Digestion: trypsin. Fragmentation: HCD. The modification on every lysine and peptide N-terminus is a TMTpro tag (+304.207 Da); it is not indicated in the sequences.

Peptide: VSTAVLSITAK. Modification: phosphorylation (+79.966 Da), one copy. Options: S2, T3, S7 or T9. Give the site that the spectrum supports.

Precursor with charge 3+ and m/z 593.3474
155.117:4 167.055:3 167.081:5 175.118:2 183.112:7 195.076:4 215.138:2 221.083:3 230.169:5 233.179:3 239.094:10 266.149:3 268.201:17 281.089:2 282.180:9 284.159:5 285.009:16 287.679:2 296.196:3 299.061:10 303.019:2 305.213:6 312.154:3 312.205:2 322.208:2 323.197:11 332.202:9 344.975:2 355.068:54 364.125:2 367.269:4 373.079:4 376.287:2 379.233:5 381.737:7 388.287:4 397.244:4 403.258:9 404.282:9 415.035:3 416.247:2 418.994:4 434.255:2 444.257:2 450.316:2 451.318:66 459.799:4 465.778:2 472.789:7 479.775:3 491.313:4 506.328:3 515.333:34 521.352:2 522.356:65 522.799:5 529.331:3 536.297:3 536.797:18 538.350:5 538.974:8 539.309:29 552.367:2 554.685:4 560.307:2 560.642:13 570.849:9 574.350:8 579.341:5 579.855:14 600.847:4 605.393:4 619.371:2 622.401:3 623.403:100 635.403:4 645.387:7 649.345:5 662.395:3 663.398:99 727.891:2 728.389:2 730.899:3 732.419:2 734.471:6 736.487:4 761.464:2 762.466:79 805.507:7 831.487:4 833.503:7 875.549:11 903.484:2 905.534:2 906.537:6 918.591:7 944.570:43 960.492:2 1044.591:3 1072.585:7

Site = S7; peptide = VSTAVLS(+79.97)ITAK. S7, not T9, is consistent with y3(2+) at 312.205, y3 at 623.403 and y4 at 736.487. What is seen for b4 at 663.398, b5 at 762.466 and b6 at 875.549 fits S7 and does not fit T3. For b4 at 663.398, b5 at 762.466 and b6 at 875.549, S7 gives a match and placement on S2 gives none.

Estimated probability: 0.99
Peak annotations: 451.318: y1, 522.356: y2, 623.403: y3, 312.205: y3(2+), 736.487: y4, 903.484: y5, 404.282: b1, 491.313: b2, 663.398: b4, 762.466: b5, 875.549: b6, 605.393: y3-18, 805.507: y5-98, 403.258: y5-98(2+), 918.591: y6-98, 459.799: y6-98(2+), 574.350: b3-18, 645.387: b4-18, 944.570: b7-98, 376.287: a1, 635.403: a4, 734.471: a5, 215.138: internal IT, 281.089: internal LS(+79.97), 305.213: whole tag